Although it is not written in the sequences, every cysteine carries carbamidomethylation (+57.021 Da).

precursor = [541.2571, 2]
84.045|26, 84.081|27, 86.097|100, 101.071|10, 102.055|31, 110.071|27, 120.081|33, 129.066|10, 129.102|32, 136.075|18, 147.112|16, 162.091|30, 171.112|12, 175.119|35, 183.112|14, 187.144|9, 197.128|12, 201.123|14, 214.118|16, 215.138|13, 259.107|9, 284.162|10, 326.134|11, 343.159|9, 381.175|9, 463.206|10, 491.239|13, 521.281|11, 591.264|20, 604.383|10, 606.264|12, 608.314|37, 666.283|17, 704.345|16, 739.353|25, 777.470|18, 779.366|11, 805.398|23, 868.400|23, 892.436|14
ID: VNEMSAFQR
Assignment confidence: confident
Theoretical neutral mass: 1080.5022 Da; Error: -2.4 ppm; Intensity explained: 34%; Bond coverage: 5 of 8; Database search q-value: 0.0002; Protein match: Fatty acid CoA ligase Acsl3 (Acsl3, Q9CZW4); Residues: 398-406; Organism: Mus musculus
Ion assignments: 175.12 = y1, 521.28 = y4, 608.31 = y5, 739.35 = y6, 868.40 = y7, 214.12 = b2, 343.16 = b3, 326.13 = b3-NH3, 84.05 = E-H2O immonium, 101.07 = Q immonium, 102.06 = E immonium, 120.08 = F immonium

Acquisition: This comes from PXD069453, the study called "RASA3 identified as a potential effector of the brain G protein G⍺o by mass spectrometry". The sample was taken from Mus musculus. Recorded for this sample: material: whole brain lysate immunoprecipitate; treatment: anti-Gαo IP, GTPγS; dose: 100 µM nucleotide; extract: gel plug in-gel tryptic digest. The peptides result from digestion with trypsin. Acquisition was done on Q Exactive Plus.